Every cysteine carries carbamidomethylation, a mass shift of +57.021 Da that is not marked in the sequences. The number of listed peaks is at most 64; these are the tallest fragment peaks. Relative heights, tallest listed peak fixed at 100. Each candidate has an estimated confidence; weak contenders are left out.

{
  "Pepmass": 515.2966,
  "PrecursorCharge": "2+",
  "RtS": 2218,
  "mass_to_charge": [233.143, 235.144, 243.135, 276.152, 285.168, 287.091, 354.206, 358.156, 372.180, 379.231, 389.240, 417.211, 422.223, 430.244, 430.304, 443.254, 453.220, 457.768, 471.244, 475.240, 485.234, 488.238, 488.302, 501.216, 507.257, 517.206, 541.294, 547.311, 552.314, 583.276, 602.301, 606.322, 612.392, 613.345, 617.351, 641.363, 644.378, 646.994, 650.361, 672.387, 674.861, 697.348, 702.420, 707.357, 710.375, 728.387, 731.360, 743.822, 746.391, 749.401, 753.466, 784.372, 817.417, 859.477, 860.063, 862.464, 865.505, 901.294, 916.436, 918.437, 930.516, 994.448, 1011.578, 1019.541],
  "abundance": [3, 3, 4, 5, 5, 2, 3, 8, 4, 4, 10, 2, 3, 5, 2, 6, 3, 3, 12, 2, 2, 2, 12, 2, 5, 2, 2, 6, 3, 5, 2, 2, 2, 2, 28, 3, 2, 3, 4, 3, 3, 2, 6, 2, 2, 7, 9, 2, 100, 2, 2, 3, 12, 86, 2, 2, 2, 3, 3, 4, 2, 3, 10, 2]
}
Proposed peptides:
- GIIEEVIEK - confident
Modified residues: none
Formula: C46H80N10O16
Share of listed intensity explained: 61%
Cleavages seen: 6 of 8
Precursor neutral mass: 1028.579 Da
Order taken from the database: G1-I2, E8-K9
Ions assigned:
  276.15 y2
  389.24 y3
  488.30 y4
  617.35 y5
  746.39 y6
  859.48 y7
  430.24 y7 2+
  641.36 b6
  728.39 y6-H2O
  243.14 internal-IE
  471.24 internal-IEEV

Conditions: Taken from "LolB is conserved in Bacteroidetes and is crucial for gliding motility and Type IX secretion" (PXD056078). The sample was sourced from Flavobacterium johnsoniae. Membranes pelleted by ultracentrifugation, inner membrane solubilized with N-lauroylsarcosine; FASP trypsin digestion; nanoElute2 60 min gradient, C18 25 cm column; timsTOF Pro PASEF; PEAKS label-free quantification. Proteolysis: trypsin. Which instrument? timsTOF Pro.